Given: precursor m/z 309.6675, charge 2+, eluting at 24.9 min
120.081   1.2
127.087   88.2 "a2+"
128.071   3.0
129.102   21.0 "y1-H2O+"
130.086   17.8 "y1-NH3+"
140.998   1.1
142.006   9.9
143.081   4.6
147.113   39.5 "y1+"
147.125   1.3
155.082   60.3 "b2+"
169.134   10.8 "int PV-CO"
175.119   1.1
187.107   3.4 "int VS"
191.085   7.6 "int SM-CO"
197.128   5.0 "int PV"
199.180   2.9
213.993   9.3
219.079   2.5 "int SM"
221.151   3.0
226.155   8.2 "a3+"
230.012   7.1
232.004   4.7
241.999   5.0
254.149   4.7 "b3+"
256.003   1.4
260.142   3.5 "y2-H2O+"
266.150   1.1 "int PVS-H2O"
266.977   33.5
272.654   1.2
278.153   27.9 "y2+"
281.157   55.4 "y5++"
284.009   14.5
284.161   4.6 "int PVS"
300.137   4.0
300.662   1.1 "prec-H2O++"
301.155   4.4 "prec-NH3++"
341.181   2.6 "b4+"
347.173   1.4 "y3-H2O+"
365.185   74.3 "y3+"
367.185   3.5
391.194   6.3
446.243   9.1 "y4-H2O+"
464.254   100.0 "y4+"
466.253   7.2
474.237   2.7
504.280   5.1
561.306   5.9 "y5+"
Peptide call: GPVSMK
Posterior probability: 0.98
Close rivals: none found
PTMs: none
Elemental formula: C26H47N7O8S
Error: -0.4 ppm
Explained intensity: 81%
Bond coverage: 5 of 5
Protein: Guanylate cyclase soluble subunit beta-1 (GUCY1B1, Q02153)
Protein positions: 588-593
Residues whose order the peaks leave open: none

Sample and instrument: Sample from Homo sapiens. Proteins were proteolysed with trypsin. Tandem mass spectra were obtained by HCD.